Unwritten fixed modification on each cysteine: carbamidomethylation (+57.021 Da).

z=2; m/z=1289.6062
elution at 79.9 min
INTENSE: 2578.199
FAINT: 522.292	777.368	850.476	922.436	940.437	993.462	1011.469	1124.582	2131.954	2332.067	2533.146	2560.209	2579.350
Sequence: FVSISDQYAPTDMGTDSQIFISR
Estimated probability: 90%
Formula: C113H172N28O39S
Theoretical neutral mass: 2577.2057 Da
Explained intensity: 91%
Measured neutral mass: 2577.198 Da
Peaks accounted for: 850.476: y7+, 2131.954: y19+, 2332.067: y21+, 777.368: b7+, 940.437: b8+, 1011.469: b9+, 993.462: b9-H2O+, 2578.199: precursor+

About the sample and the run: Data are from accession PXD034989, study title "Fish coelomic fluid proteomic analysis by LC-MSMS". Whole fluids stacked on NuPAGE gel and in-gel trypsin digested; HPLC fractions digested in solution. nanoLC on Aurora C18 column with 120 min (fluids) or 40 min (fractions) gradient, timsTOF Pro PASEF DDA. enzyme=trypsin. Which instrument? timsTOF Pro.